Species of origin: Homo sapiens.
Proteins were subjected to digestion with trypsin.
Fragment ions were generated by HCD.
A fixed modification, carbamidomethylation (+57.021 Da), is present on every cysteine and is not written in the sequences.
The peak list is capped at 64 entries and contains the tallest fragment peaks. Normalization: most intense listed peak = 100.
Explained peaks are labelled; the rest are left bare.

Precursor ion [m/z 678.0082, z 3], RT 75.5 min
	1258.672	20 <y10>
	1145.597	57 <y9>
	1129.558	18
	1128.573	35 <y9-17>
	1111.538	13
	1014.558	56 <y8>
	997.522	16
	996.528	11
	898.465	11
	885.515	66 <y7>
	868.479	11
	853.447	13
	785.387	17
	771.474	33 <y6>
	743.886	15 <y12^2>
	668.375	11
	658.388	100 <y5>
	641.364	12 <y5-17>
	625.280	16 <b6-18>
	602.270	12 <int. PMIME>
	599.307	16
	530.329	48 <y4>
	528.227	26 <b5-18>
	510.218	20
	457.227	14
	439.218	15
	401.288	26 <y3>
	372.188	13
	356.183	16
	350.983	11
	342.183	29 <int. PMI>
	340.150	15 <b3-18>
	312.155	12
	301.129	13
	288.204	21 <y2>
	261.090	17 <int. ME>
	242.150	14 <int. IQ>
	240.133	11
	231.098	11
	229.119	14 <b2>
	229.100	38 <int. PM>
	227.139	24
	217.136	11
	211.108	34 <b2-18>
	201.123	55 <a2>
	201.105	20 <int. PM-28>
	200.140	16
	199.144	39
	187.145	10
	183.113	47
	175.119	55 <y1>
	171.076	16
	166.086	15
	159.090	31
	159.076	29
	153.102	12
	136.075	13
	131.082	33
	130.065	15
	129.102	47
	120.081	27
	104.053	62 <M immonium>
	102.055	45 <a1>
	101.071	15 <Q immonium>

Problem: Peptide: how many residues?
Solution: 17 amino acid residues.

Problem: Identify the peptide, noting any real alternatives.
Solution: EVESTPMIMENIQELIR (confidence 0.99)

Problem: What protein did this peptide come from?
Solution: Acrosin-binding protein (ACRBP, Q8NEB7), residues 274 to 290.

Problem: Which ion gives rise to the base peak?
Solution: You are looking at y5 at m/z 658.388, which corresponds to the last 5 residues (QELIR), charge 1+.

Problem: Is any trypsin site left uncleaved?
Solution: It has none.

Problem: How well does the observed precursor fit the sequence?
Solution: The theoretical m/z is 678.0078, which gives an error of +0.5 ppm.